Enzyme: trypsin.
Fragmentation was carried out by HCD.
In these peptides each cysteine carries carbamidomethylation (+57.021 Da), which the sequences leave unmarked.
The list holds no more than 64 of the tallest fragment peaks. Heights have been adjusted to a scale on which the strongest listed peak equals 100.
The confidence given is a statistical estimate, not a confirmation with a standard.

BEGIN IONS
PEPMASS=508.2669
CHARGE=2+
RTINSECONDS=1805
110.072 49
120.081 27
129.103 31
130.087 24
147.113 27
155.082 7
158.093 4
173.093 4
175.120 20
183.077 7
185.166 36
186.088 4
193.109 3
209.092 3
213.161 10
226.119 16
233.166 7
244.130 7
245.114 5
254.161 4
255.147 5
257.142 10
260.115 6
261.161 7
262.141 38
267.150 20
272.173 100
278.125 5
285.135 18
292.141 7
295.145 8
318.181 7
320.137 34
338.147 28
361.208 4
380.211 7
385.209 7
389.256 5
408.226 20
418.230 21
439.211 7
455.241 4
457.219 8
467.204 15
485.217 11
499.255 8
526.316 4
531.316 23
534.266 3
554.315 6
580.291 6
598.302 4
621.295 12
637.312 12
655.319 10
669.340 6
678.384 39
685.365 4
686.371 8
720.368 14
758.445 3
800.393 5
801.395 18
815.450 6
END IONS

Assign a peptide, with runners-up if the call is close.
(+42.01)-SAHFLGVDK, confident

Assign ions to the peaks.
  110.072 imm(H)
  120.081 imm(F)
  129.103 y1-H2O
  130.087 y1-NH3
  147.113 y1
  173.093 a2
  183.077 b2-H2O
  233.166 int. FL-CO
  244.130 y2-H2O
  245.114 y2-NH3
  257.142 int. HF-CO
  261.161 int. FL
  262.141 y2
  285.135 int. HF
  318.181 int. FLG
  320.137 b3-H2O
  338.147 b3
  361.208 y3
  385.209 int. LGVD
  408.226 y7 2+
  418.230 y4
  455.241 int. HFLG
  457.219 a4
  467.204 b4-H2O
  485.217 b4
  499.255 prec-H2O 2+
  531.316 y5
  580.291 b5-H2O
  598.302 b5
  637.312 b6-H2O
  655.319 b6
  678.384 y6
  815.450 y7